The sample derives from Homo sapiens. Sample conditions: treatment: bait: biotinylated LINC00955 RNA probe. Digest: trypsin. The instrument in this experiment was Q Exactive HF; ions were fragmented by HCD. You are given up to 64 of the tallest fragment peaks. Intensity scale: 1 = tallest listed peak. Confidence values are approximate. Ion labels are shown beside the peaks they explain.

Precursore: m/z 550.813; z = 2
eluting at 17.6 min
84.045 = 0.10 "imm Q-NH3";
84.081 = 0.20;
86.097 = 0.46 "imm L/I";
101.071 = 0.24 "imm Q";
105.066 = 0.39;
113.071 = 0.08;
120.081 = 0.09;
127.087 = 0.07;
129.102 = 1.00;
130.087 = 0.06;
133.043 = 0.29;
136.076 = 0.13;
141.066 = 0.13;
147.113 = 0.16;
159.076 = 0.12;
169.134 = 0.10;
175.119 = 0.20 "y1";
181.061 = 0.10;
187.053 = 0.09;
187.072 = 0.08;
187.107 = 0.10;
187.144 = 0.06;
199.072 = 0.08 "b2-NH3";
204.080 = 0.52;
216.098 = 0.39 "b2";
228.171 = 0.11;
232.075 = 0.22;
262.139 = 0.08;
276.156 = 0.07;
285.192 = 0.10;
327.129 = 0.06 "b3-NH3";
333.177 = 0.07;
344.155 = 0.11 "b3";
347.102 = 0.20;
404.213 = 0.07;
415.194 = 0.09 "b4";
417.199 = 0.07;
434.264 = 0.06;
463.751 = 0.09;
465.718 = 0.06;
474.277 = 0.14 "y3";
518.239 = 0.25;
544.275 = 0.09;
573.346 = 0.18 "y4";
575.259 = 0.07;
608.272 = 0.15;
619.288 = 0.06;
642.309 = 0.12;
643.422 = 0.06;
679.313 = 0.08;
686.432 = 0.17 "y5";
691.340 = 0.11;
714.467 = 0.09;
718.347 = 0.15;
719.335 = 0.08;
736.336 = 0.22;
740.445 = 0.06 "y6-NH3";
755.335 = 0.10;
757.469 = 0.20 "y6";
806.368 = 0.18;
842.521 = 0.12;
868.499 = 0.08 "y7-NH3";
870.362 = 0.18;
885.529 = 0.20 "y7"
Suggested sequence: SQQALVQK[+43.0058]R [0.90]
Chemical formula: C45H81N17O15
Intensity explained: 28%
Bond coverage: 6 of 8
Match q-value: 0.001
Source protein: ATP synthase peripheral stalk subunit b, mitochondrial (ATP5PB, P24539)
Location: 155-163
Protein's organism: Homo sapiens
Observed mass: 1099.611 Da